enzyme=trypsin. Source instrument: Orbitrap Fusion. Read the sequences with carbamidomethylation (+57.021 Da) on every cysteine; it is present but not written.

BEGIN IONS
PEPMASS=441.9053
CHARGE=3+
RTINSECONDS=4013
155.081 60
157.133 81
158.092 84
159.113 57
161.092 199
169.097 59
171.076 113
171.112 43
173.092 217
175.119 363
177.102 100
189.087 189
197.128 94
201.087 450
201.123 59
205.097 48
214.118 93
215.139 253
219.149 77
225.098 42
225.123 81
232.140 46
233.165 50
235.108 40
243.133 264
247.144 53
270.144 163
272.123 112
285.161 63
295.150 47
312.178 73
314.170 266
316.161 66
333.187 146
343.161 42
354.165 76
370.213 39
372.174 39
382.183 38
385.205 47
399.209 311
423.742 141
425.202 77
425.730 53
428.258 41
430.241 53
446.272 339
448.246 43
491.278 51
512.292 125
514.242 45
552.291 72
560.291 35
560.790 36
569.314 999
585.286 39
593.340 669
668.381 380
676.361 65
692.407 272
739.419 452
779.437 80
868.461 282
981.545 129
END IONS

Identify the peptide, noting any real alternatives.
AAAELEAVGLSHR
Match probability: 99%

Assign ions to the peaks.
ion	m/z
y5	569.31
y7	739.42
AE internal	201.09
y6	668.38
y1	175.12
y3	399.21
y8	868.46
AEL internal	314.17
EL internal	243.13
EL-CO internal	215.14
AE-CO internal	173.09
y9	981.55
y4	512.29
AAE internal	272.12
b3	214.12
y1-NH3	158.09
EL-H2O internal	225.12
ELE-H2O internal	354.17
y2	312.18
y5-NH3	552.29
y5(2+)	285.16
LS internal	201.12
y8-H2O(2+)	425.73
y9(2+)	491.28
y2-NH3	295.15
AAEL internal	385.21
AV internal	171.11
SH internal	225.10
b4	343.16
b6	585.29
y7(2+)	370.21
ELE internal	372.17
y3-NH3	382.18
Probable co-eluting peptide: TSVFLTGR [z=2] - b2 189.09, y2 232.14, y3 333.19, y4 446.27, y5 593.34, y6 692.41, y7 779.44